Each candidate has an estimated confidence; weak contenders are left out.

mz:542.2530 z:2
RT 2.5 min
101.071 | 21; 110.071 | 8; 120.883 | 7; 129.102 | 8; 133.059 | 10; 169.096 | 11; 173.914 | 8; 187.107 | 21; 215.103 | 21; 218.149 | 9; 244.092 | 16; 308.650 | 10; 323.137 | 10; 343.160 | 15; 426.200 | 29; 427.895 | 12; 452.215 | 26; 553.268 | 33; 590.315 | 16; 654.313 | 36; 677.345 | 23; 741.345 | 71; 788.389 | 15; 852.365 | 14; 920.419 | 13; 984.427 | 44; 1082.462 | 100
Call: VDQSTTSM[+15.9949]AK
Certainty: 99%
Modified residues: oxidation on M8; Calculated monoisotopic mass: 1082.4914 Da; Precursor error: +0.1 ppm; Intensity explained: 66%; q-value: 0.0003; Observed mass: 1082.491 Da; Stretches of unproven order: S7-M8, A9-K10
Annotation: y2 218.149, y4 452.215, y5 553.268, y6 654.313, y7 741.345, y9 984.427, b2 215.103, b3 343.160, y1-H2O 129.102, y6-CH4SO 590.315, y7-CH4SO 677.345, y8-NH3 852.365, y8-H2O^2 426.200, a2 187.107, internal DQ 244.092, Q immonium 101.071

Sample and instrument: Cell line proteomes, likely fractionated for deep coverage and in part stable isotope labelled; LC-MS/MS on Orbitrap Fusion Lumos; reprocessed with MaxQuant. Protein cleavage by trypsin. Mass spectrometer used: Orbitrap Fusion Lumos.